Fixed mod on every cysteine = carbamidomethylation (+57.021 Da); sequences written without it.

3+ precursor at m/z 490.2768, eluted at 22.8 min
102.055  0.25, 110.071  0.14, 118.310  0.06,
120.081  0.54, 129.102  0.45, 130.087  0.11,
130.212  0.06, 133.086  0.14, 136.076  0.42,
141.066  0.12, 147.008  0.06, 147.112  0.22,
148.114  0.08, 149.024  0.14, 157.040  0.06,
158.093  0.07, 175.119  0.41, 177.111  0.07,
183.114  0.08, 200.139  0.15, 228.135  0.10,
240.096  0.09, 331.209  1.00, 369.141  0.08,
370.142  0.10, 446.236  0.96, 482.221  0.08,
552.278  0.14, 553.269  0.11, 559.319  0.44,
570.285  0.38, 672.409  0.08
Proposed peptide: QQEIALNLLDGVR, probability 99%
Mods: none | Molecular formula: C63H109N19O21 | Theoretical neutral mass: 1467.8045 Da | Precursor mass error: +2.7 ppm | Cleavages seen: 6 of 12 | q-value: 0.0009 | Measured neutral mass: 1467.809 Da | Order taken from the database: Q1-A5, L6-N7, G11-V12
Peak assignments:
102.055 imm E
158.093 y1-NH3
175.119 y1
200.139 internal-LN-CO
228.135 internal-LN
240.096 b2-NH3
331.209 y3
369.141 b3-NH3
446.236 y4
482.221 b4-NH3
552.278 b5-H2O
559.319 y5
570.285 b5
672.409 y6

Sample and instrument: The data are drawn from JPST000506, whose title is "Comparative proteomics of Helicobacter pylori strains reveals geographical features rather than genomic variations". The sample: organism: Helicobacter pylori. The digesting enzyme was trypsin.